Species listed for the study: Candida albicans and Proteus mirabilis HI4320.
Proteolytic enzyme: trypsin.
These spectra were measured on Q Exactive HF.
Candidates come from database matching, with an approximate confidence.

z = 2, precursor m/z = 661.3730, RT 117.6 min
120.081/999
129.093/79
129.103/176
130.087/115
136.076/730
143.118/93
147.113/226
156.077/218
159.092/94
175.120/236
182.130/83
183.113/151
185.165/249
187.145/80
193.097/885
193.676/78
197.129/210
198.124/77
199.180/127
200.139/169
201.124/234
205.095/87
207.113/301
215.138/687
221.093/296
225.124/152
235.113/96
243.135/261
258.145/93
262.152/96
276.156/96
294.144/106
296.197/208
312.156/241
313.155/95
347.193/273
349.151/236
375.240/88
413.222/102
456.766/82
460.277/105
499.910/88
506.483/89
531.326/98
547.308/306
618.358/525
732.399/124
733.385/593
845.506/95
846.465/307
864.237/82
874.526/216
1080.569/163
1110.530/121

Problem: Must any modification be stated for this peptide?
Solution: Nope.

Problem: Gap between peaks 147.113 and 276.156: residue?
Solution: A difference of 129.043 is observed; it matches glutamate (E), residue mass 129.043.

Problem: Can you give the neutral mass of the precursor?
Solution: 1320.731 Da, calculated as (m/z − 1.00728) × 2.

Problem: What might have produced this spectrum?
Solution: GYQVTLLSLAEK 0.99

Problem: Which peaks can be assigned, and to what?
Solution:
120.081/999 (unknown)
129.093/79 (unknown)
129.103/176 (y1-18)
130.087/115 (y1-17)
136.076/730 (imm Y)
143.118/93 (unknown)
147.113/226 (y1)
156.077/218 (unknown)
159.092/94 (unknown)
175.120/236 (unknown)
182.130/83 (unknown)
183.113/151 (unknown)
185.165/249 (unknown)
187.145/80 (unknown)
193.097/885 (a2)
193.676/78 (unknown)
197.129/210 (unknown)
198.124/77 (unknown)
199.180/127 (unknown)
200.139/169 (unknown)
201.124/234 (unknown)
205.095/87 (unknown)
207.113/301 (unknown)
215.138/687 (unknown)
221.093/296 (b2)
225.124/152 (unknown)
235.113/96 (unknown)
243.135/261 (unknown)
258.145/93 (y2-18)
262.152/96 (unknown)
276.156/96 (y2)
294.144/106 (unknown)
296.197/208 (unknown)
312.156/241 (unknown)
313.155/95 (unknown)
347.193/273 (y3)
349.151/236 (b3)
375.240/88 (unknown)
413.222/102 (unknown)
456.766/82 (unknown)
460.277/105 (y4)
499.910/88 (unknown)
506.483/89 (unknown)
531.326/98 (unknown)
547.308/306 (y5)
618.358/525 (unknown)
732.399/124 (unknown)
733.385/593 (unknown)
845.506/95 (unknown)
846.465/307 (unknown)
864.237/82 (unknown)
874.526/216 (y8)
1080.569/163 (unknown)
1110.530/121 (unknown)

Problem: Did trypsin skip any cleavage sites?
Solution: No, none.

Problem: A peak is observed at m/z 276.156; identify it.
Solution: m/z: 276.156 | Ion: y2 | Description: the last 2 residues (EK), charge 1+

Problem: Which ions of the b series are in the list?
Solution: b2 and b3.